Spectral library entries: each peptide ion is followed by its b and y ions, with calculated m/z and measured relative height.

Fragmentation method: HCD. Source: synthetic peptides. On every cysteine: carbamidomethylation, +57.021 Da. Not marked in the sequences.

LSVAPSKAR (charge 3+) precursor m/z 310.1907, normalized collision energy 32
• 175.119; 18 <y1>
• 201.123; 3 <b2>
• 231.145; 2 <y4^2>
• 246.156; 8 <y2>
• 279.672; 62 <y5^2>
• 315.190; 11 <y6^2>
• 374.251; 17 <y3>
• 461.283; 65 <y4>
• 558.336; 100 <y5>
• 629.373; 54 <y6>

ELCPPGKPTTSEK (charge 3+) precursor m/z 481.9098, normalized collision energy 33
• 147.113; 6 <y1>
• 243.134; 2 <b2>
• 276.155; 2 <y2>
• 331.671; 4 <y6^2>
• 363.187; 2 <y3>
• 395.719; 1 <y7^2>
• 403.165; 1 <b3>
• 424.230; 1 <y8^2>
• 464.235; 4 <y4>
• 472.756; 54 <y9^2>
• 521.282; 100 <y10^2>
• 565.283; 2 <y5>
• 601.298; 8 <y11^2>
• 662.336; 24 <y6>
• 790.430; 1 <y7>
• 847.452; 8 <y8>
• 944.505; 19 <y9>

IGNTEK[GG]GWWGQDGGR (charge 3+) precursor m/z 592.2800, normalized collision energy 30
• 171.113; 10 <b2>
• 175.119; 4 <y1>
• 266.627; 1 <y5^2>
• 285.156; 5 <b3>
• 289.162; 22 <y3>
• 295.138; 1 <y6^2>
• 386.203; 3 <b4>
• 388.178; 8 <y7^2>
• 404.189; 19 <y4>
• 500.746; 3 <b8^2>
• 532.247; 15 <y5>
• 589.269; 100 <y6>
• 593.786; 2 <b9^2>
• 630.797; 11 <y10^2>
• 695.318; 3 <y11^2>
• 745.842; 6 <y12^2>
• 757.384; 7 <b6>
• 775.348; 49 <y7>
• 802.864; 4 <y13^2>
• 814.405; 5 <b7>
• 831.374; 11 <y14^2>
• 961.427; 6 <y8>
• 1000.485; 9 <b8>
• 1018.449; 18 <y9>
• 1260.587; 3 <y10>

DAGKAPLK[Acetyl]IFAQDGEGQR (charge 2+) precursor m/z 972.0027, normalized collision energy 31
• 175.119; 4 <y1>
• 187.071; 8 <b2>
• 244.093; 3 <b3>
• 360.199; 10 <y3>
• 372.188; 13 <b4>
• 443.225; 50 <b5>
• 540.278; 1 <b6>
• 546.263; 35 <y5>
• 653.362; 1 <b7>
• 661.290; 8 <y6>
• 750.894; 12 <y13^2>
• 786.412; 8 <y14^2>
• 789.349; 8 <y7>
• 823.467; 5 <b8>
• 850.460; 4 <y15^2>
• 860.386; 15 <y8>
• 878.971; 4 <y16^2>
• 914.489; 5 <y17^2>
• 936.551; 5 <b9>
• 1007.454; 38 <y9>
• 1120.538; 32 <y10>
• 1290.644; 17 <y11>
• 1397.742; 1 <b13>
• 1403.728; 7 <y12>
• 1500.781; 100 <y13>
• 1571.818; 23 <y14>

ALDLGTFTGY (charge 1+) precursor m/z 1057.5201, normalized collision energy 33
• 182.081; 13 <y1>
• 185.128; 19 <b2>
• 239.103; 13 <y2>
• 300.155; 100 <b3>
• 340.150; 22 <y3>
• 413.239; 8 <b4>
• 470.261; 11 <b5>
• 487.219; 7 <y4>
• 571.309; 17 <b6>
• 588.266; 2 <y5>
• 718.377; 5 <b7>
• 758.372; 4 <y7>
• 819.425; 2 <b8>
• 876.446; 2 <b9>

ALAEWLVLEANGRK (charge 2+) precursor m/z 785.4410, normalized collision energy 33
• 147.113; 48 <y1>
• 185.128; 46 <b2>
• 256.166; 31 <b3>
• 385.208; 25 <b4>
• 474.278; 12 <y4>
• 545.315; 38 <y5>
• 571.287; 38 <b5>
• 593.341; 17 <y10^2>
• 657.862; 21 <y11^2>
• 674.358; 54 <y6>
• 684.372; 25 <b6>
• 693.380; 21 <y12^2>
• 787.442; 100 <y7>
• 886.510; 98 <y8>
• 999.595; 83 <y9>
• 1096.604; 8 <b10>
• 1185.674; 38 <y10>
• 1314.716; 10 <y11>
• 1385.754; 12 <y12>

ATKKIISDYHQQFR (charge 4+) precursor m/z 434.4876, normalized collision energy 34
• 173.092; 11 <b2>
• 175.119; 27 <y1>
• 271.687; 5 <b5^2>
• 289.656; 1 <y4^2>
• 301.187; 4 <b3>
• 322.187; 21 <y2>
• 328.229; 2 <b6^2>
• 358.185; 64 <y5^2>
• 429.282; 11 <b4>
• 439.717; 64 <y6^2>
• 450.246; 43 <y3>
• 478.921; 2 <y11^3>
• 497.230; 19 <y7^2>
• 521.619; 9 <y12^3>
• 540.747; 87 <y8^2>
• 542.366; 15 <b5>
• 555.302; 6 <y13^3>
• 578.305; 100 <y4>
• 579.319; 28 <b10^2>
• 597.289; 33 <y9^2>
• 653.831; 15 <y10^2>
• 655.450; 1 <b6>
• 715.363; 36 <y5>
• 717.878; 16 <y11^2>
• 878.427; 12 <y6>
• 993.454; 6 <y7>
• 1080.486; 21 <y8>
• 1193.570; 8 <y9>

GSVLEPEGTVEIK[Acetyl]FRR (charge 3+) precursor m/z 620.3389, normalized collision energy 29
• 145.061; 1 <b2>
• 175.119; 2 <y1>
• 244.129; 9 <b3>
• 357.213; 4 <b4>
• 486.256; 2 <b5>
• 574.333; 8 <y9^2>
• 638.854; 3 <y10^2>
• 687.380; 100 <y11^2>
• 751.902; 33 <y12^2>
• 808.444; 35 <y13^2>
• 857.978; 3 <y14^2>

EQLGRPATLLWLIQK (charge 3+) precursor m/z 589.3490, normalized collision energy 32
• 147.113; 22 <y1>
• 258.108; 24 <b2>
• 275.171; 45 <y2>
• 344.213; 7 <y5^2>
• 388.255; 49 <y3>
• 400.755; 5 <y6^2>
• 427.230; 2 <b8^2>
• 483.772; 3 <b9^2>
• 501.340; 52 <y4>
• 584.315; 3 <b5>
• 633.354; 3 <b11^2>
• 669.916; 3 <y11^2>
• 687.419; 100 <y5>
• 698.427; 61 <y12^2>
• 752.405; 2 <b7>
• 754.969; 71 <y13^2>
• 800.503; 43 <y6>
• 818.998; 2 <y14^2>
• 853.453; 7 <b8>
• 913.587; 9 <y7>
• 966.537; 9 <b9>
• 1014.635; 4 <y8>
• 1079.621; 7 <b10>
• 1182.724; 3 <y10>
• 1265.700; 1 <b11>

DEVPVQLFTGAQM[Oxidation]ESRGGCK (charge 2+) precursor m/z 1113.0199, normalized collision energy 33
• 245.077; 55 <b2>
• 344.145; 11 <b3>
• 441.198; 12 <b4>
• 540.266; 3 <b5>
• 664.320; 12 <y6>
• 722.819; 4 <y13^2>
• 781.409; 13 <b7>
• 793.362; 4 <y7>
• 843.390; 19 <y15^2>
• 940.398; 4 <y8>
• 941.451; 100 <y17^2>
• 990.985; 10 <y18^2>
• 1055.506; 3 <y19^2>
• 1068.456; 11 <y9>
• 1139.493; 5 <y10>
• 1196.515; 24 <y11>
• 1297.562; 26 <y12>
• 1444.631; 22 <y13>
• 1557.715; 9 <y14>
• 1685.773; 3 <y15>

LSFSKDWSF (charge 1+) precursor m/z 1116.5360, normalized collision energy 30
• 201.123; 13 <b2>
• 253.118; 3 <y2>
• 348.192; 12 <b3>
• 435.224; 24 <b4>
• 439.198; 3 <y3>
• 563.319; 17 <b5>
• 678.346; 100 <b6>
• 682.320; 32 <y5>
• 769.352; 22 <y6>
• 864.425; 46 <b7>
• 916.420; 11 <y7>
• 951.457; 21 <b8>
• 1003.452; 6 <y8>

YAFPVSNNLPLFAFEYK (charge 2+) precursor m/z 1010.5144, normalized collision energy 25
• 147.113; 2 <y1>
• 235.108; 21 <b2>
• 310.176; 9 <y2>
• 382.176; 10 <b3>
• 439.219; 6 <y3>
• 479.229; 4 <b4>
• 578.297; 6 <b5>
• 586.287; 9 <y4>
• 657.324; 9 <y5>
• 665.329; 3 <b6>
• 779.372; 1 <b7>
• 804.393; 6 <y6>
• 819.930; 100 <y14^2>
• 893.464; 34 <y15^2>
• 917.477; 1 <y7>
• 1006.499; 6 <b9>
• 1014.529; 31 <y8>
• 1127.614; 5 <y9>
• 1241.656; 4 <y10>
• 1355.699; 4 <y11>
• 1442.731; 12 <y12>
• 1541.800; 2 <y13>
• 1638.853; 10 <y14>

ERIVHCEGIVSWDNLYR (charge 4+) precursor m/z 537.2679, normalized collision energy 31
• 175.119; 16 <y1>
• 286.151; 1 <b2>
• 318.185; 2 <b5^2>
• 338.182; 33 <y2>
• 398.200; 5 <b6^2>
• 399.235; 1 <b3>
• 427.552; 3 <b11^3>
• 433.711; 2 <y6^2>
• 451.266; 19 <y3>
• 462.721; 13 <b7^2>
• 477.227; 1 <y7^2>
• 491.232; 100 <b8^2>
• 498.303; 8 <b4>
• 547.774; 79 <b9^2>
• 565.309; 45 <y4>
• 583.304; 9 <y9^2>
• 597.308; 34 <b10^2>
• 635.362; 14 <b5>
• 640.824; 23 <b11^2>
• 680.336; 55 <y5>
• 733.864; 2 <b12^2>
• 791.378; 9 <b13^2>
• 795.393; 2 <b6>
• 848.399; 5 <b14^2>
• 866.416; 9 <y6>
• 924.436; 3 <b7>
• 953.448; 6 <y7>
• 981.457; 6 <b8>
• 1094.541; 7 <b9>

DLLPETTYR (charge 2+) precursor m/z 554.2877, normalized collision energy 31
• 175.119; 2 <y1>
• 229.118; 39 <b2>
• 342.202; 4 <b3>
• 383.690; 37 <y6^2>
• 439.230; 1 <y3>
• 440.232; 4 <y7^2>
• 540.278; 13 <y4>
• 669.320; 9 <y5>
• 766.373; 100 <y6>
• 879.457; 8 <y7>